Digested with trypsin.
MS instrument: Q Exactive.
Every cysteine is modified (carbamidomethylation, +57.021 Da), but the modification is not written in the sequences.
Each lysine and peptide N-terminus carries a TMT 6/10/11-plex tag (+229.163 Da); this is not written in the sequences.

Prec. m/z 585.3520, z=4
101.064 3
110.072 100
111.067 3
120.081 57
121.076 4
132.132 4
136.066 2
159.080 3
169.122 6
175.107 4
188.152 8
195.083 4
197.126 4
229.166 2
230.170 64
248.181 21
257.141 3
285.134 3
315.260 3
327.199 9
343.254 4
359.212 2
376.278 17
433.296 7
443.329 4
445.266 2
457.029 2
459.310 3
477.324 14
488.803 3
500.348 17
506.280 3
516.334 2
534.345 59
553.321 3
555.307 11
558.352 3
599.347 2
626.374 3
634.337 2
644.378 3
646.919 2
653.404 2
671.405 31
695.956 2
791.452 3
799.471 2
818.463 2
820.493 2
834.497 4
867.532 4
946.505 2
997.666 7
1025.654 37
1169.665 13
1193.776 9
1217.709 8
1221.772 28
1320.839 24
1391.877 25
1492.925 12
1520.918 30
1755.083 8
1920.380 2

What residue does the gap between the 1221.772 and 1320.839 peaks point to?
Observed 99.067, residue mass 99.068, matched to valine (V).

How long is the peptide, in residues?
15 residues in total.

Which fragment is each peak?
110.072 [immonium H] | 120.081 [immonium F] | 230.170 [intact tag] | 257.141 [internal FH-CO] | 285.134 [internal FH] | 327.199 [y4-H2O++] | 376.278 [y1] | 459.310 [y2-H2O] | 477.324 [y2] | 516.334 [y3-H2O] | 534.345 [y3] | 555.307 [b3] | 671.405 [y4] | 834.497 [b11++] | 1025.654 [b5] | 1193.776 [a7] | 1221.772 [b7] | 1320.839 [b8] | 1391.877 [b9] | 1492.925 [a10] | 1520.918 [b10]

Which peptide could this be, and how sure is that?
PNNLKPVVAEFHGTK (0.99)

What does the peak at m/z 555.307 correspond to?
The identity of the m/z 555.307 peak is b3: the first 3 residues (PNN), charge 1+.

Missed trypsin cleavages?
It has none.

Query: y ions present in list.
y1, y2, y3 and y4.

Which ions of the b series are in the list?
b3, b5, b7, b8, b9, b10 and b11.